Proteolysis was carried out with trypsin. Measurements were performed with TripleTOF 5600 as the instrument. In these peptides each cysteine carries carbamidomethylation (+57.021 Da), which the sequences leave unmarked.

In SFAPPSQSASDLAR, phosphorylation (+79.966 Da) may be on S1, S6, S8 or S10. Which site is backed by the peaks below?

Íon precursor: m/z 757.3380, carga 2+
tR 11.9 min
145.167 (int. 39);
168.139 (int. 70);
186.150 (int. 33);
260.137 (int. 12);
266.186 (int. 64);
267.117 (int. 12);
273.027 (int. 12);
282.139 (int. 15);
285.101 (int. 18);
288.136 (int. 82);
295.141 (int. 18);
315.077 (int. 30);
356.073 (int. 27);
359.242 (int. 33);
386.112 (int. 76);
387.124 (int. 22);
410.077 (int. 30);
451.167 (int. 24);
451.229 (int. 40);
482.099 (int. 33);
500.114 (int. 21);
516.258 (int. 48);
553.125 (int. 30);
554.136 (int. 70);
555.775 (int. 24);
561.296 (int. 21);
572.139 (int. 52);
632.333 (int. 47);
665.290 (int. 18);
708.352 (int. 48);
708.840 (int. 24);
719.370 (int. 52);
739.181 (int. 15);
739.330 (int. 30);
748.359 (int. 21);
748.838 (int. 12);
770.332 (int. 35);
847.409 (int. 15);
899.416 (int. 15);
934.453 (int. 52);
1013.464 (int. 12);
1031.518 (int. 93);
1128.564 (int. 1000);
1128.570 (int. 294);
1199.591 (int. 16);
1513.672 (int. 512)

Localization to S1 is in line with b_3 at 386.112, y_10 at 1031.518 and y_11 at 1128.564; localization to S6 is not. On the basis of b_3 at 386.112, y_10 at 1031.518 and y_11 at 1128.564, the site that fits is S1, not S8. A modification at S1 accounts for b_3 at 386.112, y_10 at 1031.518 and y_11 at 1128.564, whereas one at S10 does not. The site is S1: S(ph)FAPPSQSASDLAR.

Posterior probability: 0.99
Fragment annotation:
mz,ion
288.136,b_3-H3PO4
315.077,b_2
359.242,y_3
386.112,b_3
516.258,y_10(2+)
555.775,y_11-H2O(2+)
561.296,y_5
632.333,y_6
708.352,parent-H3PO4(2+)
719.370,y_7
748.838,parent-NH3(2+)
934.453,y_9
1031.518,y_10
1128.564,y_11
1199.591,y_12
1513.672,parent